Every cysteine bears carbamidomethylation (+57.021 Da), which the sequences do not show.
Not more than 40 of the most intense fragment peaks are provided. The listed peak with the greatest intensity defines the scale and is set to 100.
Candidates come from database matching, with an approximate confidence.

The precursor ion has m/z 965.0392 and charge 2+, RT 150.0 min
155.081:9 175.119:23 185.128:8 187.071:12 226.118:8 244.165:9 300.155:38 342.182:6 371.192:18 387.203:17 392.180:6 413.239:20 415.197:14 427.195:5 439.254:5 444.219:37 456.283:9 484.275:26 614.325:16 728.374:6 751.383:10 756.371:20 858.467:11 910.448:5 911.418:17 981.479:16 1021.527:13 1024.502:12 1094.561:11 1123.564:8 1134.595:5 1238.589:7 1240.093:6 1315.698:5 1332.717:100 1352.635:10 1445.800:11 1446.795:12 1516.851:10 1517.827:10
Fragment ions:
y1 +R	175.119
y8	858.467
y9 +Y	1021.527
y12 +PTL	1332.717
y13 +L	1445.800
b2 +DA	187.071
b3 +L	300.155
b4 +L	413.239
b5 +A	484.275
y12-NH3	1315.698
a5	456.283
int AL	185.128
y13 M+1	1446.795
Candidates: {"DALLALPTLYGGVEVIER": 0.99}
Chemical formula: C88H145N21O27
Bond coverage: 8 of 17
From protein: ATP phosphoribosyltransferase regulatory subunit (hisZ, Q1LLK0)
Position in protein: 209-226

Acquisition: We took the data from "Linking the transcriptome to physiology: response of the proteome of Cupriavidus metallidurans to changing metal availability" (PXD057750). Species of origin: Cupriavidus metallidurans CH34. The digesting enzyme was trypsin. Precursors were fragmented using HCD; instrument: Orbitrap Exploris 480.